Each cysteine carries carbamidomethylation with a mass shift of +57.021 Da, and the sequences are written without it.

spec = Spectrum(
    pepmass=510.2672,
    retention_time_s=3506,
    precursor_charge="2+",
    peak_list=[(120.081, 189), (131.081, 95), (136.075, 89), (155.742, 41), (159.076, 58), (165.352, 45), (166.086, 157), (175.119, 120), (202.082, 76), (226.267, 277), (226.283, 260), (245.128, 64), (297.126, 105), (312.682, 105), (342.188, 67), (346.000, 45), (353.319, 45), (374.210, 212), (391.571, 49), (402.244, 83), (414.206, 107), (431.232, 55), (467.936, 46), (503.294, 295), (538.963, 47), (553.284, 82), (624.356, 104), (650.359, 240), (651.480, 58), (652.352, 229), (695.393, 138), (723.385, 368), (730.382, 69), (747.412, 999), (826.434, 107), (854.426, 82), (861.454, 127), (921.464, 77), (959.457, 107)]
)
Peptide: ASNPFTNLR
Estimated probability: 99%
Other candidates: none
PTMs: none
Calculated mass: 1018.5196 Da
Bonds covered: 6 of 8
Protein match: UDP-arabinopyranose mutase (EZY11, A2PZC2)
Measured neutral mass: 1018.520 Da
Order not shown by the fragments: A1-S2, N7-L8
Fragment assignments:
175.119  y1
402.244  y3
503.294  y4
650.359  y5
747.412  y6
374.210  y6 2+
861.454  y7
431.232  y7 2+
159.076  b2
730.382  y6-NH3
131.081  a2
202.082  int(SN)
245.128  int(PF)
120.081  immonium F

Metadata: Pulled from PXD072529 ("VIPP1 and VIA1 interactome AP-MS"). Organisms in this study: Synechocystis sp. PCC 6803 and Chlamydomonas reinhardtii. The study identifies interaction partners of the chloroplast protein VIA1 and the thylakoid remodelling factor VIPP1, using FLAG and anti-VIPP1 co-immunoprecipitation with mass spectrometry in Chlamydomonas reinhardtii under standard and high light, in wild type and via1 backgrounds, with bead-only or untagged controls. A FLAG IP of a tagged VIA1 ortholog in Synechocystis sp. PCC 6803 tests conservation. Proteins were subjected to digestion with trypsin. Which fragmentation method? HCD.